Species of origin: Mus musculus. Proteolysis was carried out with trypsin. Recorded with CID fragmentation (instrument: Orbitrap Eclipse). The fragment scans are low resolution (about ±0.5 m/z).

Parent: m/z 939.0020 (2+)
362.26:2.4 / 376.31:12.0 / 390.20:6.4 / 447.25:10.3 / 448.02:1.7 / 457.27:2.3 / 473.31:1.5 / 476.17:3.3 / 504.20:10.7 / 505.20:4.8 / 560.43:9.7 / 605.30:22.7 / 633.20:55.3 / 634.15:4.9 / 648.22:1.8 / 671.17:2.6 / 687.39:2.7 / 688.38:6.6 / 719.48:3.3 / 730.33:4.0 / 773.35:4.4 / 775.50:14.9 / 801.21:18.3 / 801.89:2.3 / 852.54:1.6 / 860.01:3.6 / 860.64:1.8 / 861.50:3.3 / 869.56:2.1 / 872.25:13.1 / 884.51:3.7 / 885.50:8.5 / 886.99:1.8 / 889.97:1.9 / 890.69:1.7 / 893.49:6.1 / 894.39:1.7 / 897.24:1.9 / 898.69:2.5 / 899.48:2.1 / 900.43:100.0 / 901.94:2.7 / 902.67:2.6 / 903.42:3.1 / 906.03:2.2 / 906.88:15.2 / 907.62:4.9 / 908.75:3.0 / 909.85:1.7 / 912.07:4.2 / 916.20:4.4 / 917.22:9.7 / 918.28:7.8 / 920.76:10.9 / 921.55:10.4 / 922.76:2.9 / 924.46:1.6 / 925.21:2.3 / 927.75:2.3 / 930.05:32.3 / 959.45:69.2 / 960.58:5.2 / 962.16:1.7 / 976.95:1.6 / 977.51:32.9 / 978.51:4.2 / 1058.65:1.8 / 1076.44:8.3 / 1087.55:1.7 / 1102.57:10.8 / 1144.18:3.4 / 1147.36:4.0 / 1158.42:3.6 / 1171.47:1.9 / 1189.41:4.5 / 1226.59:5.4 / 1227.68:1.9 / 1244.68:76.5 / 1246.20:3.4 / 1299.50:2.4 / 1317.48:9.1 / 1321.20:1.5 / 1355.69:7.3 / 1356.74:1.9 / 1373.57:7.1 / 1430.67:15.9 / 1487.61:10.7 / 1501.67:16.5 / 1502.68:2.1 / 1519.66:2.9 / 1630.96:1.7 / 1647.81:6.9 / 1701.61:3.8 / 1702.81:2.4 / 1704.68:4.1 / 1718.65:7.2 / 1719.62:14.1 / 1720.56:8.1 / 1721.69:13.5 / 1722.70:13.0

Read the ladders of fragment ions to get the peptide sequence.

With m/z 939.0020 and charge 2+, the precursor has a neutral mass of 1875.989 Da.

y series | from C-terminus | start H2O + H+ (19.018):
y1 376.31: +357.29 = K(+229.16)
y2 447.25: +70.94 = A
y3 560.43: +113.18 = L/I
y4 688.38: +127.95 = Q
y5 775.50: +87.12 = S
y ion 977.51: +202.01 = possibly A + M, or D + S, or T + T
y ion 1076.44: +98.93 = V
y ion 1244.68: +168.24 = possibly A + P
y ion 1487.61: +242.93 = possibly D + Q, or E + N, or G + W, or R + S
Taking the last y ion from MH+ leaves 389.39 = C(+57.02) with the terminal +229.16

b fragments, read from the N-terminus, starting with one proton (1.007):
b1 390.20: +389.19 = C(+57.02) with the terminal +229.16
b2 504.20: +114.00 = N
b3 633.20: +129.00 = E
b4 730.33: +97.13 = P
b5 801.21: +70.88 = A
b6 900.43: +99.22 = V
b ion 1102.57: +202.14 = possibly A + M, or D + S, or T + T
b ion 1189.41: +86.84 = S
b ion 1317.48: +128.07 = Q
b ion 1430.67: +113.19 = L/I
b ion 1501.67: +71.00 = A
MH+ - H2O - last b ion: 357.32 = K(+229.16)

Reading, N- to C-terminus: [TMT6plex]-C[Carbamidomethyl]NEPAV(202.14 Da)SQLAK[TMT6plex] (unresolved stretches are given as masses). L is written for L/I.

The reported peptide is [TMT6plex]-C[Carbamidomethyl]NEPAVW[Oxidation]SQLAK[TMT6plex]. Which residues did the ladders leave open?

W[Oxidation] accounts for the 202.14 gap (calc. 202.074).
Its calculated mass is 1875.992 Da, and the precursor gives 1875.989.

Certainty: 90%
Peak identities:
- 362.26: a1
- 376.31: y1
- 390.20: b1
- 447.25: y2
- 476.17: a2
- 504.20: b2
- 505.20: b2 13C
- 560.43: y3
- 605.30: a3
- 633.20: b3
- 634.15: b3 13C
- 687.39: y10 2+
- 688.38: y4
- 730.33: b4
- 773.35: a5
- 775.50: y5
- 801.21: b5
- 900.43: b6
- 930.05: p-H2O 2+
- 977.51: y6
- 978.51: y6 13C
- 1076.44: y7
- 1102.57: b7
- 1171.47: b8-H2O
- 1189.41: b8
- 1226.59: y9-H2O
- 1244.68: y9
- 1299.50: b9-H2O
- 1317.48: b9
- 1355.69: y10-H2O
- 1430.67: b10
- 1487.61: y11
- 1501.67: b11
- 1502.68: b11 13C